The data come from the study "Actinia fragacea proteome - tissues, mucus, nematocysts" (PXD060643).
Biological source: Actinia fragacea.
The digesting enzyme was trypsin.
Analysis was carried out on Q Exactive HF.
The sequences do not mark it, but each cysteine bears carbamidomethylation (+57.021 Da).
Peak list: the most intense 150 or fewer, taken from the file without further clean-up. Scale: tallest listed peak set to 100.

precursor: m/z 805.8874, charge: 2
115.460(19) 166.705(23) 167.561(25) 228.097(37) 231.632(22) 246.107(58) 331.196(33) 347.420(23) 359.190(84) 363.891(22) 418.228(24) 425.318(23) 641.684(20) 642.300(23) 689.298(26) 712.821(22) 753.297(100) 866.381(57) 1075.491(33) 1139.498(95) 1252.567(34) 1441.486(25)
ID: TSGLISWLGNM[Oxidation]QCK
ID confidence: highly likely, 90%
PTMs: oxidation on M11
Formula: C68H111N19O22S2
Calculated monoisotopic mass: 1609.7592 Da
Mass error: +0.6 ppm
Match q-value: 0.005
Residues whose order the peaks leave open: T1-G3, S6-W7, G9-K14
Assigned peaks: 753.297 is y6; 866.381 is y7 +L; 1139.498 is y9 +SW; 1252.567 is y10 +I; 246.107 is b3 +TSG; 359.190 is b4 +L; 689.298 is y6-CH4SO; 1075.491 is y9-CH4SO; 228.097 is b3-H2O; 331.196 is a4